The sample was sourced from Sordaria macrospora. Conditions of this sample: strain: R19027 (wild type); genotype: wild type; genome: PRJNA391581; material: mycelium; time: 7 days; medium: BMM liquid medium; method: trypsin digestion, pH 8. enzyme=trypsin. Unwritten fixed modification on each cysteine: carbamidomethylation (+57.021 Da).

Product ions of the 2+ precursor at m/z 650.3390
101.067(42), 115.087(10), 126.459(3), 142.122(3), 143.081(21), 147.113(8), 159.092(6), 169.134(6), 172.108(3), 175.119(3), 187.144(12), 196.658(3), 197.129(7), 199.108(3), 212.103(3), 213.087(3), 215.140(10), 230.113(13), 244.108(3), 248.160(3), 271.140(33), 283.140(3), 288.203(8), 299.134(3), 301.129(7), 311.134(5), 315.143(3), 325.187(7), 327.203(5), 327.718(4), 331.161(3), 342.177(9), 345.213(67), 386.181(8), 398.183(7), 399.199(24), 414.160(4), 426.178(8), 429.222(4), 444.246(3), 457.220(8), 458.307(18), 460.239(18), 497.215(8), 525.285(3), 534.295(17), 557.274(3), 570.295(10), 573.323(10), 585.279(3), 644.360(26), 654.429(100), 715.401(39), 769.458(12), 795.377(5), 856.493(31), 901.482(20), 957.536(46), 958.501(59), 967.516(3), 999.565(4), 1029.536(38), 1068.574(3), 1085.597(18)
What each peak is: a2 at 115.087; b2 at 143.081; y1 at 147.113; imm. W at 159.092; internal PT at 199.108; internal DP at 213.087; internal GW at 244.108; y2 at 248.160; b3 at 271.140; internal AGW at 315.143; y3-H2O at 327.203; b4 at 342.177; y3 at 345.213; internal AGWA at 386.181; b5 at 399.199; y4 at 460.239; y11-H2O^2+ at 570.295; y5 at 573.323; b6 at 585.279; y6 at 644.360; y7 at 715.401; y8 at 901.482; y9 at 958.501; y10 at 1029.536
Plausible peptides: {"AAQAGWAALDPTK": "99%"}
Chemical formula: C58H90N16O18 | Bond coverage: 11 of 12 | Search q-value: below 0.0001 | Neutral mass: 1298.663 Da
Likely interfering peptide: ITQTSDPVGILR (2+, m/z 650.37): y1 at 175.119; b2 at 215.140; y2 at 288.203; b4 at 444.246; y4 at 458.307; y6 at 654.429; y7 at 769.458; y8 at 856.493; y9 at 957.536; y10 at 1085.597